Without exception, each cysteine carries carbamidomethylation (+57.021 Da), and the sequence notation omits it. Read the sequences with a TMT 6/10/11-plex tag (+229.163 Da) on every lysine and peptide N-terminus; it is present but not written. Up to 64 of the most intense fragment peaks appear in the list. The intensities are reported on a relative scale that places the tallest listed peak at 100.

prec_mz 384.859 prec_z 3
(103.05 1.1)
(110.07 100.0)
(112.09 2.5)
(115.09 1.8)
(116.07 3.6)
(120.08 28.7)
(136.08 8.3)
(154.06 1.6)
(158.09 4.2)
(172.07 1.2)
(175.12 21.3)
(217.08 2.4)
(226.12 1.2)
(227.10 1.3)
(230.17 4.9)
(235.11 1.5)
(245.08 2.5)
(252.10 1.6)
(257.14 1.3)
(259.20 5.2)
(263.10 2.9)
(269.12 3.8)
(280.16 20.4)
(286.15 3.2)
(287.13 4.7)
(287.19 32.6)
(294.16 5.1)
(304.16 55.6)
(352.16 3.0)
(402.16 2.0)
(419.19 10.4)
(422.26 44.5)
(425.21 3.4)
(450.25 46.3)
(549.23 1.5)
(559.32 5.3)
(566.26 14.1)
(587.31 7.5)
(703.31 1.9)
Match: GYHFDER, firm
Modified residues: only the fixed ones; Theoretical neutral mass: 1151.5563 Da; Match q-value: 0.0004; Neutral mass: 1151.555 Da
Annotated peaks:
- imm. H, 110.07
- y2, 304.16
- b2, 450.25
- a2, 422.26
- b1, 287.19
- imm. F, 120.08
- y1, 175.12
- y4, 566.26
- y3, 419.19
- imm. Y, 136.08
- b3, 587.31
- a3, 559.32
- a1, 259.20
- b3^2, 294.16
- whole tag, 230.17
- y2-NH3, 287.13
- y1-NH3, 158.09
- b5^2, 425.21
- y2-H2O, 286.15
- y5^2, 352.16
- int FD, 263.10
- int DE, 245.08
- imm. R-NH3, 112.09
- int DE-CO, 217.08
- y3-NH3, 402.16
- y5, 703.31
- y4-NH3, 549.23
- y5^3, 235.11

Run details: The sample material stems from Rattus norvegicus. Proteins were cut into peptides with trypsin. Setup: Q Exactive, HCD.